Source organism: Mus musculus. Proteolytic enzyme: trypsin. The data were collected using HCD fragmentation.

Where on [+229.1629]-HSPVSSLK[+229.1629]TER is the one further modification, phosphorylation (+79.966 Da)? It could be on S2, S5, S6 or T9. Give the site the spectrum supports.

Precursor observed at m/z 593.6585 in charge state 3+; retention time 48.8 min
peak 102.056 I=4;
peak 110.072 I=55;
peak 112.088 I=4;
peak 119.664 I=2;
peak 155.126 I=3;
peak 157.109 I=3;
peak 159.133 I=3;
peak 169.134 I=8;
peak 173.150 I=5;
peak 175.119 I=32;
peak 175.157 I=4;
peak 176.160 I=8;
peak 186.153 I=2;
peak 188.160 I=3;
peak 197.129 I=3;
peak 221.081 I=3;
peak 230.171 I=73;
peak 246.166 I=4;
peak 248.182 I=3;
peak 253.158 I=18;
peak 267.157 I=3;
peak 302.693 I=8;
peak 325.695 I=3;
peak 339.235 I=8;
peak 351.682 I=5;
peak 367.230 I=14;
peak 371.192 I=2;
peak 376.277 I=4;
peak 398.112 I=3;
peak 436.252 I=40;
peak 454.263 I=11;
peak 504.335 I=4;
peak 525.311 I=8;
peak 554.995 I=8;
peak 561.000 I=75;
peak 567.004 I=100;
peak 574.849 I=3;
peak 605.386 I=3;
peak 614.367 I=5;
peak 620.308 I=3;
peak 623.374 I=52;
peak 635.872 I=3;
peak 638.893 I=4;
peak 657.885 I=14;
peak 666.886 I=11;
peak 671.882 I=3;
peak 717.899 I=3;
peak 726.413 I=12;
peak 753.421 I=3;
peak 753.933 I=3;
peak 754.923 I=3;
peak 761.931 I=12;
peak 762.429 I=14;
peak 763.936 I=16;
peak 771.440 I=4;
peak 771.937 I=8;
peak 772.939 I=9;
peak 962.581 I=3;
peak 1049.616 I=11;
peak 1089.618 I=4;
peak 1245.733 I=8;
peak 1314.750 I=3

S2 is the modified position, so the peptide reads [+229.1629]-HS[+79.9663]PVSSLK[+229.1629]TER. Modification at S2 explains y7 2+ at 525.311, y9 2+ at 623.374 and y7 at 1049.616; modification at S5 does not. y7 2+ at 525.311, y9 2+ at 623.374 and y7 at 1049.616 will fit S2 but will not fit S6. y7 2+ at 525.311, y9 2+ at 623.374 and y7 at 1049.616 will fit S2 but will not fit T9.

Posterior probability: 99%
Labelled peaks:
175.119 → y1 +R
962.581 → y6
1049.616 → y7 +S
525.311 → y7 2+
574.849 → y8 2+ +V
1245.733 → y9 +P
623.374 → y9 2+
367.230 → b1 +[+229.1629]-H
157.109 → y1-H2O
614.367 → y9-H2O 2+
1314.750 → y10-H3PO4
657.885 → y10-H3PO4 2+
436.252 → b2-H3PO4
267.157 → b3-H3PO4 2+
638.893 → b8-H3PO4 2+
753.933 → b10-H3PO4 2+
339.235 → a1
561.000 → parent-H3PO4 3+
169.134 → internal-PV-CO
197.129 → internal-PV
371.192 → internal-PVSS
102.056 → immonium E
110.072 → immonium H
112.088 → immonium R-NH3
230.171 → tag ion